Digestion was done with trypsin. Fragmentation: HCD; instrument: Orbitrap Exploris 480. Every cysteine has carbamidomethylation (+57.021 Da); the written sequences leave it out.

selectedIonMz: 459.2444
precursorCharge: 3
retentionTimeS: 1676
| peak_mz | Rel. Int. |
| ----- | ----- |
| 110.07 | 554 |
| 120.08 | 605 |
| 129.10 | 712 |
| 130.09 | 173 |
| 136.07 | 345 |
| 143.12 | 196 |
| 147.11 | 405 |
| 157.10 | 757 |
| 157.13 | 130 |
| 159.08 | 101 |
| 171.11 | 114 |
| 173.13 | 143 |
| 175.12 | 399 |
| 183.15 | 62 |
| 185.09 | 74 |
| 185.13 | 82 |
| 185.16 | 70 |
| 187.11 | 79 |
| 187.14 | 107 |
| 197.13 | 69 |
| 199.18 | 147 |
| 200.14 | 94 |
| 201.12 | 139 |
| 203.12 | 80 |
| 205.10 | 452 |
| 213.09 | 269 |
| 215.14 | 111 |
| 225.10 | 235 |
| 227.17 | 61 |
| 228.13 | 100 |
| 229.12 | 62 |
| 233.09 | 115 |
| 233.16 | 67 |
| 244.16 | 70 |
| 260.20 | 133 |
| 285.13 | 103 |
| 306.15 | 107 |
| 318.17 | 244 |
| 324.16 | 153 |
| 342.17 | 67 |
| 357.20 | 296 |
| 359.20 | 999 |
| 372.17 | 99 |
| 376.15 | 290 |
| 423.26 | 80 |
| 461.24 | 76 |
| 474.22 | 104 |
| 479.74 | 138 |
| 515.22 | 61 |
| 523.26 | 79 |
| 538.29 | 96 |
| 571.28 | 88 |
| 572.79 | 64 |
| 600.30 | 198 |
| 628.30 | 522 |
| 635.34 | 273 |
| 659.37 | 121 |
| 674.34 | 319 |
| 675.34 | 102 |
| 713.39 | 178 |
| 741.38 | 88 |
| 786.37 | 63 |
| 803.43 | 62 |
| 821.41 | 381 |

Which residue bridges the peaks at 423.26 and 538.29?
Between the peaks lies a gap of 115.03, matching aspartate (D), for which the residue mass is 115.03.

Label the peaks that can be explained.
[(147.11, "y1"), (260.20, "y2"), (423.26, "y3"), (538.29, "y4"), (635.34, "y5"), (318.17, "y5++"), (229.12, "b2"), (571.28, "b5"), (628.30, "b6"), (129.10, "y1-H2O"), (130.09, "y1-NH3"), (821.41, "b8-NH3"), (201.12, "a2"), (376.15, "int(PDY)"), (136.07, "Imm-Y")]

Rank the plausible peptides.
1. LDRGEGLPDYIK, 99%

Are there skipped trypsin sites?
1, located after R3.

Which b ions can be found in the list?
b2, b5 and b6.